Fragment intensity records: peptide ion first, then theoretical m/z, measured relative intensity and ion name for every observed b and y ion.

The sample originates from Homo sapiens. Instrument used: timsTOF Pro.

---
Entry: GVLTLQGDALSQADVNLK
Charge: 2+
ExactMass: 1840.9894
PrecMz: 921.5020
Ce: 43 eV
x: [588.335,612.372,855.457,473.308,484.313,1058.584,787.431,784.420,968.541,987.547,1230.632,874.463,1358.691]
intensity: [999,897,897,795,744,703,693,612,612,612,612,581,520]
ann: ["y5","b6","b9","y4","b5","y10","y7","b8","b10","y9","y12","y8","y13"]

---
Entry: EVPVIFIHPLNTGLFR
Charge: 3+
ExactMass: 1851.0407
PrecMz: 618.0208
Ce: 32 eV
x: [812.472,1054.579,714.411,584.335,707.383,917.520]
intensity: [999,702,636,561,339,305]
ann: ["y14²⁺","y9","y12²⁺","y10²⁺","y6","y8"]

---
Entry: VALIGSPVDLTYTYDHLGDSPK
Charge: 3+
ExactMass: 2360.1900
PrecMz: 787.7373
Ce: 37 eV
x: [982.965,910.939,753.389,454.302,1132.527,812.878,1096.050,868.416,331.198,397.281,541.334,1039.507,954.455,1396.638,1295.590,284.197,446.225,1031.479]
intensity: [999,772,688,541,491,474,470,458,441,437,403,340,311,298,290,273,248,189]
ann: ["y18²⁺","y16²⁺","y7","b5","y10","y14²⁺","y20²⁺","y8","y3","b4","b6","y19²⁺","y17²⁺","y12","y11","b3","y4","y9"]

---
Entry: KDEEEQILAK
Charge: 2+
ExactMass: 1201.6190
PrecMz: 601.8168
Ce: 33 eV
x: [1074.531,701.419,830.462,502.214,759.316,444.318,959.504,985.484,331.234,872.400,373.172,1056.521,631.257]
intensity: [999,796,679,641,592,586,555,524,475,407,358,321,302]
ann: ["y9","y6","y7","b4","b6","y4","y8","b8","y3","b7","b3","b9","b5"]

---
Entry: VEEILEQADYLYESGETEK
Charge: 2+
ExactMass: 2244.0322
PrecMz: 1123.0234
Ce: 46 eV
x: [1055.489,942.405,912.467,471.245,377.203,1661.718,1027.494,358.161,841.430,1218.552,713.372,650.299,563.267,1303.642,1190.558,1404.617,779.342]
intensity: [999,974,931,855,813,728,694,643,584,567,525,466,457,457,406,381,339]
ann: ["y9","y8","b8","b4","y3","y14","b9","b3","b7","y10","b6","y6","y5","b11","b10","y12","y7"]

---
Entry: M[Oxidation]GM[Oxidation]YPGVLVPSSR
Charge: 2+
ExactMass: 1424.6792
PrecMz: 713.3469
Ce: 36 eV
x: [768.305,814.478,545.304,911.531,515.163,881.390,446.236,352.100,1074.594,658.388]
intensity: [999,801,784,784,768,578,545,479,405,380]
ann: ["b7","y8","y5","y9","b4","b8","y4","b3","y10","y6"]

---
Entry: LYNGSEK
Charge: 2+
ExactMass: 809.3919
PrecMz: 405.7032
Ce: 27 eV
x: [697.315,535.251,534.252,391.198,664.294]
intensity: [999,666,621,300,252]
ann: ["y6","b5","y5","b3","b6"]

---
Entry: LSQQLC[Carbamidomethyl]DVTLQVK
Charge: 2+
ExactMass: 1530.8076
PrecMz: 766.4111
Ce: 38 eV
x: [962.498,802.467,570.325,588.372,1203.640,687.440,1075.582]
intensity: [999,934,692,483,411,385,313]
ann: ["y8","y7","b5","y5","y10","y6","y9"]

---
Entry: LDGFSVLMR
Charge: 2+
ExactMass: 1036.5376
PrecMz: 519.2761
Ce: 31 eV
x: [605.344,419.243,924.461,286.140,809.434,518.312,752.412]
intensity: [999,830,698,676,676,507,301]
ann: ["y5","y3","y8","b3","y7","y4","y6"]

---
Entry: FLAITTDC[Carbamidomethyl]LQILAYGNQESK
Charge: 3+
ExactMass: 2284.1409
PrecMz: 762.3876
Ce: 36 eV
x: [896.411,1009.495,825.374,1013.002,605.289,762.380,647.376,1163.577,922.434,662.310,870.417,1363.722]
intensity: [999,942,863,649,642,606,557,528,514,457,392,278]
ann: ["y8","y9","y7","y18²⁺","y5","y13²⁺","b6","b10","b8","y6","y15²⁺","y12"]

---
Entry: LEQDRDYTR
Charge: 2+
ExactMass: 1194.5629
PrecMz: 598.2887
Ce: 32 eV
x: [371.193,554.257,439.230,920.411,486.219,1021.458,757.348]
intensity: [999,740,722,651,571,490,482]
ann: ["b3","y4","y3","b7","b4","b8","b6"]